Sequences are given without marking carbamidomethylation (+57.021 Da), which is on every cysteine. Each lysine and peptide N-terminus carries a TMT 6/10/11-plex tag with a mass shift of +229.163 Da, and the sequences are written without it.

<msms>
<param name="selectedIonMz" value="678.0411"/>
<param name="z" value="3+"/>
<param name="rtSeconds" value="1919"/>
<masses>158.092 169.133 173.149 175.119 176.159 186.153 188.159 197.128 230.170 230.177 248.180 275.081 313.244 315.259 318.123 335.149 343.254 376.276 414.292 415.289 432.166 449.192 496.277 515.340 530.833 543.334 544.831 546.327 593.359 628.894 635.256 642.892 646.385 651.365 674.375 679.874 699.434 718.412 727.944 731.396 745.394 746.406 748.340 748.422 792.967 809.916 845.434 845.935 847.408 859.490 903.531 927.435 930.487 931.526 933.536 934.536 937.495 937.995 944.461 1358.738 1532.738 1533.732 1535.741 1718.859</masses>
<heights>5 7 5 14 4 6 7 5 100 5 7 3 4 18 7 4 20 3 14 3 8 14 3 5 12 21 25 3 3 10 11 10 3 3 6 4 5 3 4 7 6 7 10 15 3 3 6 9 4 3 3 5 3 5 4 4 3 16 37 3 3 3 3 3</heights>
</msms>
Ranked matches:
  IAEMGKPVLGENCR (very strong, 99%)
Modified residues: only the fixed ones
Molecular formula: C81[13C]8H152N22[15N]2O25S2
From protein: Sodium/calcium exchanger 2 (Slc8a2, P48768)
Protein positions: 645-658
Organism: Rattus norvegicus
Measured neutral mass: 2031.101 Da
Peak labels: {"y1": 175.119, "y2": 335.149, "y3": 449.192, "y5": 635.256, "y6": 748.340, "y7": 847.408, "y8": 944.461, "y9(2+)": 651.365, "y10": 1358.738, "y10(2+)": 679.874, "y11(2+)": 745.394, "y12(2+)": 809.916, "y13(2+)": 845.434, "b1": 343.254, "b2": 414.292, "b3": 543.334, "b4": 674.375, "b5": 731.396, "b6(2+)": 544.831, "b7(2+)": 593.359, "b8(2+)": 642.892, "b9(2+)": 699.434, "b10(2+)": 727.944, "y1-17": 158.092, "y2-17": 318.123, "y3-17": 432.166, "y8-17": 927.435, "a1": 315.259, "a3": 515.340, "int PV-28": 169.133, "int PV": 197.128, "int NC": 275.081, "int GK": 415.289, "int PVLGE": 496.277, "int MGK": 546.327, "tag ion": 230.170, "y13(2+) iso1": 845.935}

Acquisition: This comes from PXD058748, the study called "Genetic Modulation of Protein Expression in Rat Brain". Sample: Rattus norvegicus. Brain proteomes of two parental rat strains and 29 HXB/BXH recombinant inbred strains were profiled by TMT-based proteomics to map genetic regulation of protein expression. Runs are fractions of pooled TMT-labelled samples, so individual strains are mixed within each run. Experimental condition: material: whole brain. Peptides were produced with trypsin as the protease. Run on Orbitrap Fusion, fragmented with HCD.